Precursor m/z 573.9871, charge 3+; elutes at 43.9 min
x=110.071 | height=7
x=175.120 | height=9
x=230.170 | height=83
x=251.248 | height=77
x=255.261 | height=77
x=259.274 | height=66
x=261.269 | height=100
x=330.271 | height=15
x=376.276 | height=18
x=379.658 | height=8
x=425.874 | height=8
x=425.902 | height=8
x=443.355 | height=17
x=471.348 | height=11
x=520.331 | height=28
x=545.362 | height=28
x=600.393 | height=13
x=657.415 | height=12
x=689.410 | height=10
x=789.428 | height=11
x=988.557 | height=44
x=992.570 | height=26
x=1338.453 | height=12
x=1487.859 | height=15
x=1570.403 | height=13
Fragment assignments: y1 376.276; y3 520.331; b2 471.348; b3 600.393; b4 657.415; y6-NH3 789.428; a1 330.271; a2 443.355; intact tag 230.170
Assignment: [+229.1629]-KIEGPC[+57.0215]NTAGSK[+229.1629]
Reliability: tentative, 55%
Close rivals: K[+229.1629]IEGPC[+57.0215]NTAGSK[+229.1629], doubtful, 35%
Protein: Cilia- and flagella-associated protein 161 (MGAL_10B009340, A0A8B6F3H7); Measured neutral mass: 1718.939 Da

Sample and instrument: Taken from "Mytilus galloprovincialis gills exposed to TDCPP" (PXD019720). Taxon: Mytilus galloprovincialis. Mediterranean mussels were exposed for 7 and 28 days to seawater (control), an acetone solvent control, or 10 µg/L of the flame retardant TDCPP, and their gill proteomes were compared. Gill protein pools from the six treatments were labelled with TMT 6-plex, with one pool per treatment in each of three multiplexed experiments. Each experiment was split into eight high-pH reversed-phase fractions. The sample: run type: fraction series; material: gills; mixed conditions: control, solvent control (acetone) and TDCPP 10 µg/L at 7 and 28 days; extract: high pH reversed-phase peptide fraction; fraction: fraction 4. Proteolysis was carried out with trypsin. Instrument = LTQ Orbitrap Elite.